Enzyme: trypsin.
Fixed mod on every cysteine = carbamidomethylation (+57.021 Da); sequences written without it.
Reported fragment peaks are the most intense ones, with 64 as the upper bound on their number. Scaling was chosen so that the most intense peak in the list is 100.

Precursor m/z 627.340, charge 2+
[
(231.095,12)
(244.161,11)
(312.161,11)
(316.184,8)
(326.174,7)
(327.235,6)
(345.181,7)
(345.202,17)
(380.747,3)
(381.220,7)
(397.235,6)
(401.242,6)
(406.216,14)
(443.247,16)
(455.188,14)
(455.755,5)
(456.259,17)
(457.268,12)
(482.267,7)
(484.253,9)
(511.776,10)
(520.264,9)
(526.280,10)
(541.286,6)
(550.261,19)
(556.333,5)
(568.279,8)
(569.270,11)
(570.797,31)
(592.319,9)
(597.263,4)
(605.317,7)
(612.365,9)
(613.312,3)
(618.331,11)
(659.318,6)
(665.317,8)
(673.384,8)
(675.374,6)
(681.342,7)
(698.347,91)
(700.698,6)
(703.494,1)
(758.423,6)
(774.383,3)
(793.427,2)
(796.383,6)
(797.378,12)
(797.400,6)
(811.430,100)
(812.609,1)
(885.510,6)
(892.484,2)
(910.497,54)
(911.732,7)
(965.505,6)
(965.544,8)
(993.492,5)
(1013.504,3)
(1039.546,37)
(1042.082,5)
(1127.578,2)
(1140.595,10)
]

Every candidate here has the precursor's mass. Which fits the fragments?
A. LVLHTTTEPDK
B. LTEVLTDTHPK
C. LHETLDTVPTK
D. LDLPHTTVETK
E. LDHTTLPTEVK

B
Matched b and y ions per candidate: 2 for A, 13 for B, 2 for C, 2 for D and 3 for E.

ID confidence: 99%
Fragment matches:
y(2) 244.161
y(3) 381.220
y(4) 482.267
y(6) 698.347
y(7) 811.430
y(7) 2+ 406.216
y(8) 910.497
y(8) 2+ 455.755
y(9) 1039.546
y(10) 1140.595
y(10) 2+ 570.797
b(4) 443.247
b(5) 556.333
y(7)-H2O 793.427
y(8)-H2O 892.484
b(3)-H2O 326.174
a(3) 316.184
precursor-H2O 2+ 618.331
internal TE 231.095
internal TDTH 455.188